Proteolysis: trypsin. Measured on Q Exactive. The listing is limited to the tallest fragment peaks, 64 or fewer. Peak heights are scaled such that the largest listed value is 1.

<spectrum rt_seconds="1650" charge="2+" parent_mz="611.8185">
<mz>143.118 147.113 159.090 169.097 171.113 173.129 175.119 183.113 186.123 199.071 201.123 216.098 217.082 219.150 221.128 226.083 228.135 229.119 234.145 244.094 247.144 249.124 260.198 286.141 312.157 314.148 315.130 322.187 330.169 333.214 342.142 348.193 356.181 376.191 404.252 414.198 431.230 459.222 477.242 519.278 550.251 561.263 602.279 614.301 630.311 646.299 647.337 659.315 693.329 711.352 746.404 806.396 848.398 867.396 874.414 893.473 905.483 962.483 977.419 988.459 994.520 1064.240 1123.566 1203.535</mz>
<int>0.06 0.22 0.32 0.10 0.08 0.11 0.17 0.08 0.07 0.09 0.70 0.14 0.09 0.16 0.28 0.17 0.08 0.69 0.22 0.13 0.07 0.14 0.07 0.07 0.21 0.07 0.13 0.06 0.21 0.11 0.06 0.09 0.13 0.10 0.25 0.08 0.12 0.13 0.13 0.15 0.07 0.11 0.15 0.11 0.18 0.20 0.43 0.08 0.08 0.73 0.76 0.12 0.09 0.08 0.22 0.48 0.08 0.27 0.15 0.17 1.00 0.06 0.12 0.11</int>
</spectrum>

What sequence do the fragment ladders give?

Precursor neutral mass is 1221.622 Da (m/z 611.8185, charge state 2+).

In the y series, reading runs from the C-terminus and begins at water plus a proton (19.018):
y1 147.113: +128.095 = K
y2 234.145: +87.032 = S
y3 333.214: +99.069 = V
y4 404.252: +71.038 = A
y5 519.278: +115.026 = D
y6 647.337: +128.059 = Q
y7 746.404: +99.067 = V
y8 893.473: +147.069 = F
y9 994.520: +101.047 = T
y10 1123.566: +129.046 = E
Taking the last y ion from MH+ leaves 99.06 = V

b series read N-terminus first; origin at a proton (1.007):
b2 229.119: +228.112 = a gap (could be D + L/I, or E + V, or M + P, in either order)
b3 330.169: +101.050 = T

Calculated mass 1221.624 Da; matched peptide VETFVQDAVSK.

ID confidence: high
Peak annotations:
y9: 994.520
y7: 746.404
a2: 201.123
b2: 229.119
y8: 893.473
y6: 647.337
TF-CO internal: 221.128
y4: 404.252
y2: 234.145
y1: 147.113
b3: 330.169
b3-H2O: 312.157
y6-NH3: 630.311
FV-CO internal: 219.150
y5: 519.278
QD-CO internal: 216.098
TF internal: 249.124
QD internal: 244.094
QDA internal: 315.130
b4-H2O: 459.222
y10: 1123.566
y3: 333.214
TFV internal: 348.193
AV internal: 171.113
VQ internal: 228.135
VQDA internal: 414.198
FV internal: 247.144
DAV internal: 286.141
AV-CO internal: 143.118